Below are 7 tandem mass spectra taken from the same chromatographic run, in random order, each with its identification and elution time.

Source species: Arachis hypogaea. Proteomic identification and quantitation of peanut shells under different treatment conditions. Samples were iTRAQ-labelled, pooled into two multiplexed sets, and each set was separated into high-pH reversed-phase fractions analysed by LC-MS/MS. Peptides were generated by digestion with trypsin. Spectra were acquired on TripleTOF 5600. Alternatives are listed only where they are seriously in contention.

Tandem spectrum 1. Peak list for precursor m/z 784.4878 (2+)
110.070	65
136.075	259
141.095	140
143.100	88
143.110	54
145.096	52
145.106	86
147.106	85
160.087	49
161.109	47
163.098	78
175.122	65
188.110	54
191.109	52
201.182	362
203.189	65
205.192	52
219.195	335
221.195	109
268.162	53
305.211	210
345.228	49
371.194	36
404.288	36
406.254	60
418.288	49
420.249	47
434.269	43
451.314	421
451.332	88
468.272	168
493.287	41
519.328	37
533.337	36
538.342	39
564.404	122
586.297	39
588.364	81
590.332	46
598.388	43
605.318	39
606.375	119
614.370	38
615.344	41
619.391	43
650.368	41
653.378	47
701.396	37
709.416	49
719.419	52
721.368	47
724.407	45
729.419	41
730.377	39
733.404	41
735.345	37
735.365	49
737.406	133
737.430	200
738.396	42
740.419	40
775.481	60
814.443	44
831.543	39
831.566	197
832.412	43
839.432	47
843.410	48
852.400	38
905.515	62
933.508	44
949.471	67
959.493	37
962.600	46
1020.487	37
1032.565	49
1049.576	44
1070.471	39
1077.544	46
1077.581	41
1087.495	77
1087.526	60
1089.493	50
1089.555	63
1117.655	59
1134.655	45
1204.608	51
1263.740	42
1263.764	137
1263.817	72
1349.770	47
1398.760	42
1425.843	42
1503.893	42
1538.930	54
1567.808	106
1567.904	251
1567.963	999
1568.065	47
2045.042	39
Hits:
1. (+304.21)-TSLMPGILK(+304.21) [near certain]
Peak annotations:
451.314: y1
564.404: y2
831.566: y5
962.600: y6
538.342: y7++
406.254: b1
493.287: b2
606.375: b3
737.406: b4
1117.655: b8
588.364: b3-H2O
719.419: b4-H2O
709.416: a4
775.481: precursor-H2O++
1567.963: precursor
305.211: tag ion
Retention time: 27.1 min

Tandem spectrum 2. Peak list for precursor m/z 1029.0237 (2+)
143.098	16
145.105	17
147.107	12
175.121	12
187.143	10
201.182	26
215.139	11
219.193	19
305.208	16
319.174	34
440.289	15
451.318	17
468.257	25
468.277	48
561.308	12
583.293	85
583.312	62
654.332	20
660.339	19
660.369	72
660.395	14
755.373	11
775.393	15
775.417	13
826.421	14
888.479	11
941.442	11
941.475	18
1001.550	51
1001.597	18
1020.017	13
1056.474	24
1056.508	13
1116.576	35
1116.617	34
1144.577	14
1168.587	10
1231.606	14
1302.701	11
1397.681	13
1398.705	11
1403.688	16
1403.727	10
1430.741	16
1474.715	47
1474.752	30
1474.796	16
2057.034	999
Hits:
1. (+304.21)-YDATADDLIDVIEGSR [near certain]
Peak annotations:
175.121: y1
319.174: y3
561.308: y5
660.369: y6
775.393: y7
888.479: y8
1001.550: y9
1116.576: y10
1231.606: y11
1403.688: y13
1474.752: y14
468.277: b1
583.312: b2
654.332: b3
755.373: b4
826.421: b5
941.442: b6
1056.474: b7
1397.681: b10
440.289: a1
1020.017: precursor-H2O++
2057.034: precursor
Retention time: 52.2 min

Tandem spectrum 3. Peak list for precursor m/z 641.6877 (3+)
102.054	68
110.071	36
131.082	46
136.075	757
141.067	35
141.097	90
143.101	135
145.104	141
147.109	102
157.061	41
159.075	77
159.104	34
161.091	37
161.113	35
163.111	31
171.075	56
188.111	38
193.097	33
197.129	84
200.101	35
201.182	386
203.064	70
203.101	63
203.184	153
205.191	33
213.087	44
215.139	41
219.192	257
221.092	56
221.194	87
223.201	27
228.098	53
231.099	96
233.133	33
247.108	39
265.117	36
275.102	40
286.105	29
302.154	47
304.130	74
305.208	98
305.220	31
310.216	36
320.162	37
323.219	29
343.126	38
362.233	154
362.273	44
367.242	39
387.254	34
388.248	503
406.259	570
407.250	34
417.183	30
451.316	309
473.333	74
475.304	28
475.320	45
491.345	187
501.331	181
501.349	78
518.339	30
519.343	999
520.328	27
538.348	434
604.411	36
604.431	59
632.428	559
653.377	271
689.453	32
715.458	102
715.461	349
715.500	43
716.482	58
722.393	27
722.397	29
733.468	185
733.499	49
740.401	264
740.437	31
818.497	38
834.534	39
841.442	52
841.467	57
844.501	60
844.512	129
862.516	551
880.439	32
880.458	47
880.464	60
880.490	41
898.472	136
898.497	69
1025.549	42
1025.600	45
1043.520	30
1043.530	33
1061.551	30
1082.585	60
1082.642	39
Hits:
1. (+304.21)-TIITEYGTSDSK(+304.21) [near certain]
Peak annotations:
451.316: y1
538.348: y2
653.377: y3
740.401: y4
841.467: y5
898.472: y6
1061.551: y7
406.259: b1
519.343: b2
632.428: b3
733.468: b4
862.516: b5
1025.600: b6
1082.585: b7
722.397: y4-H2O
880.464: y6-H2O
1043.530: y7-H2O
501.331: b2-H2O
715.461: b4-H2O
844.512: b5-H2O
491.345: a2
604.431: a3
131.082: int. GT-CO
141.067: int. GT-H2O
159.075: int. GT
193.097: int. YG-CO
197.129: int. IT-H2O
203.064: int. SD
203.101: int. TE-CO
213.087: int. TE-H2O
215.139: int. IT
221.092: int. YG
231.099: int. TE
102.054: imm. E
136.075: imm. Y
Retention time: 15.3 min

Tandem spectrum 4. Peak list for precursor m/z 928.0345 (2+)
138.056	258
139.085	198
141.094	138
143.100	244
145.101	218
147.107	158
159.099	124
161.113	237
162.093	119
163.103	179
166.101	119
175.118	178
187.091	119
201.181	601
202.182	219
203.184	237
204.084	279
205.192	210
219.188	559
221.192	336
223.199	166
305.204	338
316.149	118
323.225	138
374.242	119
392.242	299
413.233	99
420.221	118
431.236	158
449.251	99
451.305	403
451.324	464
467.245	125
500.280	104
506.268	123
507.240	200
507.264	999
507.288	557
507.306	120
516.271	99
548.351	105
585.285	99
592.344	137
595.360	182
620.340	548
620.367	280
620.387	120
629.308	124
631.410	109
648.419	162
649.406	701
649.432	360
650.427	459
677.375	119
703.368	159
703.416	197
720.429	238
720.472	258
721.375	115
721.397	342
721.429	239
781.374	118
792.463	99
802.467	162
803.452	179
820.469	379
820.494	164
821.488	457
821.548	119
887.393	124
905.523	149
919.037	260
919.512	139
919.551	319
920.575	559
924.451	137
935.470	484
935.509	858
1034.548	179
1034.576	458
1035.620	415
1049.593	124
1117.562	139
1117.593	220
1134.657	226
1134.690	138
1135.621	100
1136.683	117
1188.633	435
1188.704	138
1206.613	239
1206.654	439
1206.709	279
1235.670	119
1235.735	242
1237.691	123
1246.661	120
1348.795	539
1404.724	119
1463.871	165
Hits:
1. (+304.21)-SDITVDVTAPTK(+304.21) [near certain]
Peak annotations:
451.324: y1
649.406: y3
821.488: y5
920.575: y6
1134.657: y8
1235.735: y9
1348.795: y10
392.242: b1
507.264: b2
620.367: b3
721.397: b4
820.469: b5
935.509: b6
1034.576: b7
1135.621: b8
1206.654: b9
1404.724: b11
631.410: y3-H2O
703.416: y4-NH3
802.467: b5-H2O
1117.593: b8-H2O
1188.633: b9-H2O
919.037: precursor-H2O++
919.512: precursor-NH3++
316.149: int. TVD
Retention time: 15.4 min

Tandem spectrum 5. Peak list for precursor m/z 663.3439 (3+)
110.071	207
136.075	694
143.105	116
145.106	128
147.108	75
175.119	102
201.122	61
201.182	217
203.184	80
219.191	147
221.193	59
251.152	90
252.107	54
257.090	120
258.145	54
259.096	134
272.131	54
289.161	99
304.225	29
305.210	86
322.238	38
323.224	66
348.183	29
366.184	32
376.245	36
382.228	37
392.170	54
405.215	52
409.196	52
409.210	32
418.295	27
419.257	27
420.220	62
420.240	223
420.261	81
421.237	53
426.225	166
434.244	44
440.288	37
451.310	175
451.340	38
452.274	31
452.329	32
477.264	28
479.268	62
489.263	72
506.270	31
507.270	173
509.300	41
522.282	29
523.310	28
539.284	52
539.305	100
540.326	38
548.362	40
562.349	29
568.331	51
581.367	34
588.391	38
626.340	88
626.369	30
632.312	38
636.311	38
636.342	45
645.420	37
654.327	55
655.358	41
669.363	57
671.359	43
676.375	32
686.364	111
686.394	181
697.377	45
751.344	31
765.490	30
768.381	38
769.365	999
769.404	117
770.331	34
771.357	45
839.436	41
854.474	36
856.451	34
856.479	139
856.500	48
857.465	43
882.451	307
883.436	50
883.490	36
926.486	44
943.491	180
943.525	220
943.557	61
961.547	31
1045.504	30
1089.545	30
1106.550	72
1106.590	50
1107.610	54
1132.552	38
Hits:
1. (+304.21)-DSFDLYSGLFLHNR [near certain]
Peak annotations:
175.119: y1
289.161: y2
426.225: y3
539.305: y4
686.364: y5
856.479: y7
943.525: y8
1106.590: y9
420.240: b1
507.270: b2
654.327: b3
769.365: b4
882.451: b5
1045.504: b6
1132.552: b7
272.131: y2-NH3
409.196: y3-NH3
522.282: y4-NH3
839.436: y7-NH3
926.486: y8-NH3
1089.545: y9-NH3
489.263: b2-H2O
636.342: b3-H2O
751.344: b4-H2O
479.268: a2
626.340: a3
251.152: int. LH
252.107: int. HN
258.145: int. SGL
405.215: int. SGLF
110.071: imm. H
136.075: imm. Y
305.210: tag ion
Retention time: 38.6 min

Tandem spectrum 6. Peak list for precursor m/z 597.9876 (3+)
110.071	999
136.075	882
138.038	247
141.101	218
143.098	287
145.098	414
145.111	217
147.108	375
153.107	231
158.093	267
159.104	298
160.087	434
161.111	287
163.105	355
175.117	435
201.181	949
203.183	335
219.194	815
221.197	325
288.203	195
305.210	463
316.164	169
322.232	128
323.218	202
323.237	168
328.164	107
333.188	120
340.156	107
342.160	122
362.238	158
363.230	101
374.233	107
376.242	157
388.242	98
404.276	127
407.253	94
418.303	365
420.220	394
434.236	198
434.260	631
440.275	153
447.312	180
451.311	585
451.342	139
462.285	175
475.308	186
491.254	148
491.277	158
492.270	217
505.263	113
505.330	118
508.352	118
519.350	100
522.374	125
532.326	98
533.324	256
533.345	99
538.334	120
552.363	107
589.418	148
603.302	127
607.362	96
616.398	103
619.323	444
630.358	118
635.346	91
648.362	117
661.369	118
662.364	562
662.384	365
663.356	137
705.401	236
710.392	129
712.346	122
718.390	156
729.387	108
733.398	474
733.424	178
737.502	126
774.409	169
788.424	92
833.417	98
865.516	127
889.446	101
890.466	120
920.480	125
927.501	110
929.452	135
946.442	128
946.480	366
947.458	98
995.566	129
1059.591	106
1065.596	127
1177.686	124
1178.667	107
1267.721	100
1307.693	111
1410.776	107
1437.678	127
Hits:
1. (+304.21)-EVEAIGGNVQASASR [near certain]
Peak annotations:
175.117: y1
333.188: y3
420.220: y4
491.254: y5
619.323: y6
718.390: y7
889.446: y9
946.480: y10
434.260: b1
533.324: b2
662.364: b3
733.398: b4
158.093: y1-NH3
316.164: y3-NH3
929.452: y10-NH3
505.330: a2
305.210: tag ion
Retention time: 15.5 min

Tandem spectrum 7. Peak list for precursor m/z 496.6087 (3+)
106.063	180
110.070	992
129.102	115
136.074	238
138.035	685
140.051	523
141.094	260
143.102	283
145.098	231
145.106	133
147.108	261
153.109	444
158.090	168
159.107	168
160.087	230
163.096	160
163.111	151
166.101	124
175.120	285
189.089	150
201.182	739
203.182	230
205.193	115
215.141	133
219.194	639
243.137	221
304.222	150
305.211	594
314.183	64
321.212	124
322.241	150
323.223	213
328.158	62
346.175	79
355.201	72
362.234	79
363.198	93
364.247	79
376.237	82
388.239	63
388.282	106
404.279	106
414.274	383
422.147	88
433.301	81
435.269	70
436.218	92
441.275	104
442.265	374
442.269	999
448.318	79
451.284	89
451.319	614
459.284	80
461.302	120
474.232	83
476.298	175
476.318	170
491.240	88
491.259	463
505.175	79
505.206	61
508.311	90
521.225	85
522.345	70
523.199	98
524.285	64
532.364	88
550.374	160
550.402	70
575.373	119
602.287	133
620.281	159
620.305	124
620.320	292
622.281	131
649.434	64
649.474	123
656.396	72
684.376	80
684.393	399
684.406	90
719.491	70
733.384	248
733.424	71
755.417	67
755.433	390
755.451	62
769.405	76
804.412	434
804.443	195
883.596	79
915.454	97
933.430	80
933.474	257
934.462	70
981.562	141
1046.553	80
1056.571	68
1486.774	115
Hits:
1. (+304.21)-HLEALEGASTR [near certain]
Peak annotations:
175.120: y1
363.198: y3
491.259: y5
620.305: y6
733.384: y7
804.412: y8
933.474: y9
1046.553: y10
442.269: b1
684.393: b3
755.433: b4
158.090: y1-NH3
346.175: y3-NH3
474.232: y5-NH3
602.287: y6-H2O
915.454: y9-H2O
414.274: a1
656.396: a3
110.070: imm. H
305.211: tag ion
Retention time: 10.0 min